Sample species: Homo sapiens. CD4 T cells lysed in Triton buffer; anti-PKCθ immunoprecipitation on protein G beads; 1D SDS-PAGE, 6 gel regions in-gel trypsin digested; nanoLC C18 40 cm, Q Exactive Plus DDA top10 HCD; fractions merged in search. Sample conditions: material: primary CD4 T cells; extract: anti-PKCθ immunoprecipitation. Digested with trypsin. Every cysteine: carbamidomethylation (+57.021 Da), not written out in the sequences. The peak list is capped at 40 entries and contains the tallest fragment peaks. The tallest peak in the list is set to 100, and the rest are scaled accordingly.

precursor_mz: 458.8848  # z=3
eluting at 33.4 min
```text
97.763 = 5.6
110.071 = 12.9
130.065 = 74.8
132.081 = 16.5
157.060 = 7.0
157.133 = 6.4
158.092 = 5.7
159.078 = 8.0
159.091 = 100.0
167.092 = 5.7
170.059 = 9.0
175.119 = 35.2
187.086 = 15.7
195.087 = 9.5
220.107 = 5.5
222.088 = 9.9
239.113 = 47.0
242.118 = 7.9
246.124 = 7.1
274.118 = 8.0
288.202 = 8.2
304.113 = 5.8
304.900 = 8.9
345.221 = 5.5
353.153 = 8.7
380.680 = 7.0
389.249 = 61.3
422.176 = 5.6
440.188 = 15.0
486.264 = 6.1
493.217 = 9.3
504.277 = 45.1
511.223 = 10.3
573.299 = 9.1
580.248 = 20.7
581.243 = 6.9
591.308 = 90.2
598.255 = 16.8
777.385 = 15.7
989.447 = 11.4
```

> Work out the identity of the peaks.
159.091  Imm-W
591.308  y5
389.249  y3
239.113  b2
504.277  y4
175.119  y1
580.248  b6-18
598.255  b6
777.385  y6
440.188  b4
110.071  Imm-H
511.223  b5
493.217  b5-18
573.299  y5-18
353.153  b3
288.202  y2
274.118  int SW
246.124  int SW-28
380.680  y6-17^2
486.264  y4-18
304.113  int SDT
158.092  y1-17
422.176  b4-18

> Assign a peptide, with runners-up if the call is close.
* THNSASWSDTLR (very strong)